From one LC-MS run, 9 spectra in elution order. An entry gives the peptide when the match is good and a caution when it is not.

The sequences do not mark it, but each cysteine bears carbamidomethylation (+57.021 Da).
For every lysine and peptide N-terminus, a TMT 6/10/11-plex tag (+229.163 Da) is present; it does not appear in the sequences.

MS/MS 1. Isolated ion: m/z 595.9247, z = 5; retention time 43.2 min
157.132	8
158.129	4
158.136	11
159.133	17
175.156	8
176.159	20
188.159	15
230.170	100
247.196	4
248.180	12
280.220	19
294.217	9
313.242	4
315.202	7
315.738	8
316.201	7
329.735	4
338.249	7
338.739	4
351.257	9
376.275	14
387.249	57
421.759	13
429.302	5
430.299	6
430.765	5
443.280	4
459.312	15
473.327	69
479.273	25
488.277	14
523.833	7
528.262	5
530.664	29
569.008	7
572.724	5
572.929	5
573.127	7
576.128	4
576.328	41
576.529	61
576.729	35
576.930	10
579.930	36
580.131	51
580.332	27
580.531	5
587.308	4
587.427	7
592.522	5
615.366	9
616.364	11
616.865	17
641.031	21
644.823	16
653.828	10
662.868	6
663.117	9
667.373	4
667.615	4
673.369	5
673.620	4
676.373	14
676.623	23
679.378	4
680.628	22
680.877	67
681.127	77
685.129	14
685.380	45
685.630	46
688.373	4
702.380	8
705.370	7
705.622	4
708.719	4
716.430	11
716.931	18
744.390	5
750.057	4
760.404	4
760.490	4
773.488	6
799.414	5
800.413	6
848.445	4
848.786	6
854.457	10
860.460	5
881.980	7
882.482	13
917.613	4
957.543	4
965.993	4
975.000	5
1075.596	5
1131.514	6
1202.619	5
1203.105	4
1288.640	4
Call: KADS(ph)DSEDKGEESKPK [probable, 95%]
Fragment annotation: whole tag (230.170); b1^2 (294.217); b2^2 (329.735); y1 (376.275); b3^2 (387.249); b4-H3PO4^2 (421.759); y4^2 (459.312); y2 (473.327); b5-H3PO4^2 (479.273); y5^2 (523.833); b5^2 (528.262); y8^3 (530.664); y9^3 (569.008); parent-H3PO4^5 (576.328); parent-H3PO4^5+i (576.529); parent-H3PO4^5+2i (576.729); parent-H3PO4^5+3i (576.930); b7-H3PO4^2 (587.308); b1 (587.427); parent-NH3^5 (592.522); y7^2 (616.865); y11^3 (641.031); b8-H3PO4^2 (644.823); internal KGEE (673.369); y12^3 (679.378); b3 (773.488); y4 (917.613); b5-H3PO4 (957.543); b8-H3PO4 (1288.640)

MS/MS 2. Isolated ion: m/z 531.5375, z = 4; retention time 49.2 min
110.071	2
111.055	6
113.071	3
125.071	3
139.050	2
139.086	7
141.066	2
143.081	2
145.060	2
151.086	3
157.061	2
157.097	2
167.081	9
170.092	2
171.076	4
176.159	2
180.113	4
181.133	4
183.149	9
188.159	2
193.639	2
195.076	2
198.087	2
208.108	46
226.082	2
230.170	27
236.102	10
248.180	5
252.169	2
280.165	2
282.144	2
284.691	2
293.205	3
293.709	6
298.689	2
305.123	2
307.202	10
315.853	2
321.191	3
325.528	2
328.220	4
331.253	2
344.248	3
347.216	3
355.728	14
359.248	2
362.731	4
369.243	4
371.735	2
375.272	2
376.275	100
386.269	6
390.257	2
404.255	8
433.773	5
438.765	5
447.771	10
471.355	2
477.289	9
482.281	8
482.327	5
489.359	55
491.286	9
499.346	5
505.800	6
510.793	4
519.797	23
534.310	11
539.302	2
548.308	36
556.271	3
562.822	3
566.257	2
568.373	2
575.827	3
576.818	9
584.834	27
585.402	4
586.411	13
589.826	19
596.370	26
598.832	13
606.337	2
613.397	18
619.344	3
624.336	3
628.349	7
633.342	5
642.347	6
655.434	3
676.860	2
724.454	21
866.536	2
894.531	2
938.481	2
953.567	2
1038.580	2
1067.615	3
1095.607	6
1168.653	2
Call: RINPPSSGGTSSS(ph)PIK [probable, 85%] / RINPPSSGGTSS(ph)SPIK [outside chance, 5%]
The peaks do not settle the modification site.
Fragment annotation under the best match: internal SG (145.060); b1^2 (193.639); whole tag (230.170); internal PPS (282.144); y3^2 (293.709); b3-NH3^2 (298.689); b3^2 (307.202); y4-H3PO4^2 (328.220); b4-NH3^2 (347.216); b4^2 (355.728); y1-NH3 (359.248); y5-H3PO4^2 (371.735); y1 (376.275); b1 (386.269); b5^2 (404.255); b6-H2O^2 (438.765); b6^2 (447.771); a2 (471.355); b7-H2O^2 (482.281); b2-NH3 (482.327); y2 (489.359); b7^2 (491.286); b8-H2O^2 (510.793); b8^2 (519.797); b9-H2O^2 (539.302); b9^2 (548.308); a3 (585.402); y3 (586.411); b10-H2O^2 (589.826); b3-NH3 (596.370); b10^2 (598.832); b3 (613.397); b11-H2O^2 (633.342); b11^2 (642.347); y4-H3PO4 (655.434); b12-H2O^2 (676.860); a6 (866.536); b6 (894.531); b8 (1038.580); a9 (1067.615); b9 (1095.607)

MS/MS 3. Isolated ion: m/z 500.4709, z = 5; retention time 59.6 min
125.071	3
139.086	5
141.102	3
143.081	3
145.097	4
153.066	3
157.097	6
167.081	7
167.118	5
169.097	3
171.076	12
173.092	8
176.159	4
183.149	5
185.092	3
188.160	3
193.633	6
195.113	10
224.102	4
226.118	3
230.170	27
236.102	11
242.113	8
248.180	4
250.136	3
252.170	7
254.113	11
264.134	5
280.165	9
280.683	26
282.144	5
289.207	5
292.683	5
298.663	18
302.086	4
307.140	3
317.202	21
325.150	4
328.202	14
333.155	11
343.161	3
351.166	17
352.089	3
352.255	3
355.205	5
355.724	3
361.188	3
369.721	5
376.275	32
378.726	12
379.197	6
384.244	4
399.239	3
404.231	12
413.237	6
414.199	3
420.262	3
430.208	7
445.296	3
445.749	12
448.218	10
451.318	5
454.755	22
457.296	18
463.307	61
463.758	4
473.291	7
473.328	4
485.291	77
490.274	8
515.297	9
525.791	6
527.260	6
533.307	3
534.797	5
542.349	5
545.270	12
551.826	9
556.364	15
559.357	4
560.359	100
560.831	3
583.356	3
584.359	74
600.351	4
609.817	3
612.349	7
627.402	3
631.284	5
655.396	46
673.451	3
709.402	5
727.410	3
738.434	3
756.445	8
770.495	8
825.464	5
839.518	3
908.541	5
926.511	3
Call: SPAVATS(ph)TAAPPPPSSPLPSK [favoured, 65%] / SPAVATSTAAPPPPSS(ph)PLPSK [outside chance, 25%] / SPAVATST(ph)AAPPPPSSPLPSK [outside chance, 5%]
The peaks do not settle the modification site.
Fragment annotation under the best match: internal PA-CO (141.102); internal AA (143.081); internal AT-CO (145.097); internal PS-CO (157.097); internal PS-H2O (167.081); internal PP-CO (167.118); internal PA (169.097); internal AT (173.092); internal PS (185.092); internal PP (195.113); whole tag (230.170); internal PPS-H2O (264.134); y3^2 (280.683); internal PPS (282.144); a1 (289.207); b1 (317.202); y1 (376.275); internal PPPS (379.197); y6-H2O^2 (420.262); y2-H2O (445.296); a3 (457.296); y2 (463.307); b3 (485.291); y3-H2O (542.349); a4 (556.364); y3 (560.359); y9-H2O^2 (560.831); b4 (584.359); a5 (627.402); b5 (655.396); b6-H2O (738.434); b6 (756.445); y5 (770.495); b7-H3PO4 (825.464); y6-H2O (839.518); b8-H3PO4 (926.511)

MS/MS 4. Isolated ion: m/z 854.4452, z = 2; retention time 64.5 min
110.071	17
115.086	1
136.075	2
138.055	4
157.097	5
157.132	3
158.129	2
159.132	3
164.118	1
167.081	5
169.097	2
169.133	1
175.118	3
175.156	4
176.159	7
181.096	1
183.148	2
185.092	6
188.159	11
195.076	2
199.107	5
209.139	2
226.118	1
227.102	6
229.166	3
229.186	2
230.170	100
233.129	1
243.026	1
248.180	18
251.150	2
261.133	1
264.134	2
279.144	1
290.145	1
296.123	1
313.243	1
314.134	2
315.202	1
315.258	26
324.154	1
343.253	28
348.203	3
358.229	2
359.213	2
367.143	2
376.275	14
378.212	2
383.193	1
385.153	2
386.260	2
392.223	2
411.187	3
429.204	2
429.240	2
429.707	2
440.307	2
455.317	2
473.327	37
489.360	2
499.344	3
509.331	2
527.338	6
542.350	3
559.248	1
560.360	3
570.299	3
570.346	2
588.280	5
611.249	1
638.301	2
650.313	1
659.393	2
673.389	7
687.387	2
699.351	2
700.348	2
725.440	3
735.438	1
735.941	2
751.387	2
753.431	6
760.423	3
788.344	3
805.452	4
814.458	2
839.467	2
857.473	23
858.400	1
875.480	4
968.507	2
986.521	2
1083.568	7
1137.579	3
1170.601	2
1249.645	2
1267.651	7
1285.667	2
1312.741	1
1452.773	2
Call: LPSPEPSMS(ph)PK [uncertain, 60%] / LPSPEPS(ph)MSPK [uncertain, 40%]
The peaks do not settle the modification site.
Fragment annotation under the best match: whole tag (230.170); internal SPE-H2O (296.123); internal SPE (314.134); a1 (315.258); internal PEP (324.154); b1 (343.253); y1 (376.275); internal PSPE (411.187); y6-H3PO4^2 (429.240); y5^2 (429.707); b2 (440.307); y2-H2O (455.317); y2 (473.327); a3 (499.344); b3-H2O (509.331); b3 (527.338); y3-H3PO4 (542.350); y4-H3PO4 (673.389); a5 (725.440); b5 (753.431); y5-H3PO4 (760.423); parent-H3PO4^2 (805.452); y6-H3PO4 (857.473); y5 (858.400); y7-H3PO4 (986.521); y8-H3PO4 (1083.568); b9-H3PO4 (1137.579); y9-H3PO4 (1170.601); y10-H3PO4 (1267.651)

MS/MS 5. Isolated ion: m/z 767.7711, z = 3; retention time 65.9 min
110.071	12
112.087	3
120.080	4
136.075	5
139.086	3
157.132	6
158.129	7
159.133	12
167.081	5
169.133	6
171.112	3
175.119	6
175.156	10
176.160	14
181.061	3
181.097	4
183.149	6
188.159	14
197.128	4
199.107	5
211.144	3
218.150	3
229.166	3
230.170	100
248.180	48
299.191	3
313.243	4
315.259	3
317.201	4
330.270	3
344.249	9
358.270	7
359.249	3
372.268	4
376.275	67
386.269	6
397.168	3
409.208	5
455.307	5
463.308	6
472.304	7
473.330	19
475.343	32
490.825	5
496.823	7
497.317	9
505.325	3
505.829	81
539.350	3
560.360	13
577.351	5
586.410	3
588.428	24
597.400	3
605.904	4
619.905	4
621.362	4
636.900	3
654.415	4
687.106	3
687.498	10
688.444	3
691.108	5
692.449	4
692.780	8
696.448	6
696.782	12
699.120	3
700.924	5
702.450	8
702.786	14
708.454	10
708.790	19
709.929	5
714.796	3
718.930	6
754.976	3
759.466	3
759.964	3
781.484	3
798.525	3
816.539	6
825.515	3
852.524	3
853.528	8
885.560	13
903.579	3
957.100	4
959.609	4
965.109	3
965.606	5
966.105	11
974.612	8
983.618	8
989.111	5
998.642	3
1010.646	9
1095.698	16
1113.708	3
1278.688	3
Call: RKPST(ph)PLS(ph)EVIVK [uncertain, 50%] / RKPS(ph)TPLS(ph)EVIVK [uncertain, 45%]
The peaks do not settle the modification site.
Fragment annotation under the best match: immonium R-NH3 (112.087); whole tag (230.170); y4^2 (344.249); y1-NH3 (359.249); b2^2 (372.268); y1 (376.275); b1 (386.269); b4-H2O^2 (455.307); y2 (475.343); b5-H3PO4^2 (505.829); y3 (588.428); y4 (687.498); y5-H2O (798.525); y5 (816.539); y6-H3PO4 (885.560); y7-H3PO4 (998.642); b5-H3PO4 (1010.646); y8-H3PO4 (1095.698)

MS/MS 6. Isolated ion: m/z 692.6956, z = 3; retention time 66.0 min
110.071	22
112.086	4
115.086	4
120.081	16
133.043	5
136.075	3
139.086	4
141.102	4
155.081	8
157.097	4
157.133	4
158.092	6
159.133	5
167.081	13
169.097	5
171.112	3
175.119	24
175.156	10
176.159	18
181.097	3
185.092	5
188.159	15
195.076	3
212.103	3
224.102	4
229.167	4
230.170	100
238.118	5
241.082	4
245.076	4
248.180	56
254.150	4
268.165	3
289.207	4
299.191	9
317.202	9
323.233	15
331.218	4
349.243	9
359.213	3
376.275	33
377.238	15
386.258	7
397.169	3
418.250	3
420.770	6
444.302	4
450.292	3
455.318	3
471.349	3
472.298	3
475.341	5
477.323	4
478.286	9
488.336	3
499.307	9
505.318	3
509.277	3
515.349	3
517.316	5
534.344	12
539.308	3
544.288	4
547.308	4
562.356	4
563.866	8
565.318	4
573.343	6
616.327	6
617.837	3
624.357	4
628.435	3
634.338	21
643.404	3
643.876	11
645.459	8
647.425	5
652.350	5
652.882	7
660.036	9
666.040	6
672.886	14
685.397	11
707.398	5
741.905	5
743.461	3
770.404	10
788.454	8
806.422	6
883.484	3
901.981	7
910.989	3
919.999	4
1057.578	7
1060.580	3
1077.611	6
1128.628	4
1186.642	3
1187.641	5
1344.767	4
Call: FTSS(ph)PGLSTEDLKR [secure, 99%]
Fragment annotation: immonium R-NH3 (112.086); immonium F (120.081); y1-NH3 (158.092); y1 (175.119); whole tag (230.170); internal PGL (268.165); y3^2 (323.233); a1 (349.243); b1 (377.238); a2 (450.292); b2 (478.286); y2-NH3 (515.349); y7^2 (539.308); b3-H2O (547.308); b3 (565.318); y9^2 (624.357); y3-NH3 (628.435); b4-H3PO4 (634.338); y3 (645.459); parent-H3PO4^3 (660.036); y10^2 (672.886); y11-H3PO4^2 (707.398); y4-NH3 (743.461); y7-NH3 (1060.580); y7 (1077.611); y10 (1344.767)

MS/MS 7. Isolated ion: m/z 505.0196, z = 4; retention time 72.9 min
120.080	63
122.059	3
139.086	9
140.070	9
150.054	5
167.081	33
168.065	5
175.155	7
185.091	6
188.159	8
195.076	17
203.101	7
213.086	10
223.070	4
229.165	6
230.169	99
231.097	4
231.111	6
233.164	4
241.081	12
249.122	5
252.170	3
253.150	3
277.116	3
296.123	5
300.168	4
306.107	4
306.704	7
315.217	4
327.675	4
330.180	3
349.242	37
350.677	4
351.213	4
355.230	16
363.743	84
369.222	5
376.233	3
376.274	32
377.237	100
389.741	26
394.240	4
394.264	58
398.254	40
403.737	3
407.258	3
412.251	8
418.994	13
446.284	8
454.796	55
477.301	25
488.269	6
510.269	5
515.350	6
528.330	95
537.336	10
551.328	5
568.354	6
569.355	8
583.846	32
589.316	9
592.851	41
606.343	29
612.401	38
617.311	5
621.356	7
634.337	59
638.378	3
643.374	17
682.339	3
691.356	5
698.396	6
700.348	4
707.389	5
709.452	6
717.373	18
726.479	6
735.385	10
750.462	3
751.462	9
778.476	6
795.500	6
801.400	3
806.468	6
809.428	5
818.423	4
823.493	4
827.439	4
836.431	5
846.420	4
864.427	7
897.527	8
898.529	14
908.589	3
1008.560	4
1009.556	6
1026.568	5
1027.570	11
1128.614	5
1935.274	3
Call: FQETEFLS(ph)PPRK [secure, 99%]
Fragment annotation: immonium F (120.080); internal ET-CO (203.101); internal ET-H2O (213.086); whole tag (230.169); internal ET (231.097); internal EF-CO (249.122); internal EF (277.116); y3-NH3^2 (306.704); y3^2 (315.217); a1 (349.242); internal PPR (351.213); y4-NH3^2 (355.230); y4^2 (363.743); y1 (376.274); b1 (377.237); y5-H3PO4^2 (398.254); y6-H3PO4^2 (454.796); a2 (477.301); b2-NH3 (488.269); y2-NH3 (515.350); y7-H3PO4^2 (528.330); y8-H3PO4^2 (592.851); a3 (606.343); y3-NH3 (612.401); b3-NH3 (617.311); b3 (634.337); y9-H3PO4^2 (643.374); a4 (707.389); y4-NH3 (709.452); b4-H2O (717.373); y4 (726.479); b4 (735.385); y5-H3PO4 (795.500); a5 (836.431); b5-H2O (846.420); b5 (864.427); y6-H3PO4 (908.589)

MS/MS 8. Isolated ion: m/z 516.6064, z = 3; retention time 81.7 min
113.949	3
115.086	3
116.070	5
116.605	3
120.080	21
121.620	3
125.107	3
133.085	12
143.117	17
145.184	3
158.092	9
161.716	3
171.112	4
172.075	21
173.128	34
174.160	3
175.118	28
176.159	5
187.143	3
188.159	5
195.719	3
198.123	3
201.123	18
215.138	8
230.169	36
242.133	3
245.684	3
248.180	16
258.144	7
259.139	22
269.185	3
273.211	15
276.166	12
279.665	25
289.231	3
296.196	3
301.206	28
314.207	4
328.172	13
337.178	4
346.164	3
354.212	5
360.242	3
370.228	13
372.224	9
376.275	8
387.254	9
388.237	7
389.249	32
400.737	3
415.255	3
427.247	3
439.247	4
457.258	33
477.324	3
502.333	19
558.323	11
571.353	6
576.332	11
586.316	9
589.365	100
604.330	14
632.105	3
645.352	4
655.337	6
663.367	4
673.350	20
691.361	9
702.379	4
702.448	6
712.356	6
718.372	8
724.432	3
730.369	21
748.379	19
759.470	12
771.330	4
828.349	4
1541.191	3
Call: ASS(ph)FSGISILTR [probable, 90%] / AS(ph)SFSGISILTR [outside chance, 5%]
The peaks do not settle the modification site.
Fragment annotation under the best match: immonium F (120.080); internal GI-CO (143.117); y1-NH3 (158.092); internal GI (171.112); internal IS-CO (173.128); y1 (175.118); internal LT-CO (187.143); internal IS (201.123); internal LT (215.138); whole tag (230.169); internal SGI (258.144); y2-NH3 (259.139); a1 (273.211); y2 (276.166); internal ISI-H2O (296.196); b1 (301.206); internal ISI (314.207); a2 (360.242); b2-H2O (370.228); y3-NH3 (372.224); b2 (388.237); y3 (389.249); internal SILT (415.255); b3-H3PO4 (457.258); y4 (502.333); y5-H2O (571.353); y5 (589.365); b4-H3PO4 (604.330); b5-H3PO4 (691.361); y6 (702.448); b6-H3PO4 (748.379); y7 (759.470); b5-H2O (771.330); b6-H2O (828.349)

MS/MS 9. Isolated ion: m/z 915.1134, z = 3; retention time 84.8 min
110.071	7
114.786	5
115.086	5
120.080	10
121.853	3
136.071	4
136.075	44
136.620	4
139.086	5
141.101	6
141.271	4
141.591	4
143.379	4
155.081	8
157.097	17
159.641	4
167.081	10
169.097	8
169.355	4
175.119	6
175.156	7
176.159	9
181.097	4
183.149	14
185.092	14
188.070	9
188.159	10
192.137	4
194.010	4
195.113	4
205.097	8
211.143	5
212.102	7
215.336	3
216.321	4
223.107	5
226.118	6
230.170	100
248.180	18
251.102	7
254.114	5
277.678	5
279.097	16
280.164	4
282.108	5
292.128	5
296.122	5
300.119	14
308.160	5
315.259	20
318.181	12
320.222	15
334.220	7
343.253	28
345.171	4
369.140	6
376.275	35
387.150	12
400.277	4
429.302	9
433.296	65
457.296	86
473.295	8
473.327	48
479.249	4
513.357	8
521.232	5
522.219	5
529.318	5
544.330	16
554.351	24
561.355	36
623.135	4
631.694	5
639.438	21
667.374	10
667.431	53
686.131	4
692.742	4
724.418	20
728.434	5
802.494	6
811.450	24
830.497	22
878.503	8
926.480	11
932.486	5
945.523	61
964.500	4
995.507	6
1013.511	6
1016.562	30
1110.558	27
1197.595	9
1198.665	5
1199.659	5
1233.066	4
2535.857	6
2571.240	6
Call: INPIYDALS(ph)YSSPSDSYQGK [uncertain, 50%] / INPIYDALSYS(ph)SPSDSYQGK [outside chance, 30%] / INPIYDALSY(ph)SSPSDSYQGK [outside chance, 10%] / INPIYDALSYSS(ph)PSDSYQGK [outside chance, 10%]
The peaks do not settle the modification site.
Fragment annotation under the best match: immonium Y (136.075); internal SP-CO (157.097); internal SP-H2O (167.081); internal PI-CO (183.149); internal SP (185.092); internal PI (211.143); internal NP (212.102); internal YS-CO (223.107); whole tag (230.170); internal YS (251.102); internal YD (279.097); internal PSD-H2O (282.108); internal YQ (292.128); internal PSD (300.119); a1 (315.259); b1 (343.253); y1 (376.275); internal SPSD (387.150); a2 (429.302); y2 (433.296); b2 (457.296); y3-NH3 (544.330); b3 (554.351); y3 (561.355); a4 (639.438); b4 (667.431); y4 (724.418); y5 (811.450); b5 (830.497); y6 (926.480); b6 (945.523); y7-H2O (995.507); y7 (1013.511); b7 (1016.562); y8 (1110.558); y9 (1197.595); b9-H3PO4 (1198.665); b9-H3PO4+i (1199.659)

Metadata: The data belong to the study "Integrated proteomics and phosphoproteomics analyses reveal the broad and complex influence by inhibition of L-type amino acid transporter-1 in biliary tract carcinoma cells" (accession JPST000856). Species of origin: Homo sapiens. Conditions of this sample: strain: KKU-213; material: biliary tract cancer cells; extract: IMAC phosphopeptide enrichment. enzyme=trypsin. Instrument used: Q Exactive.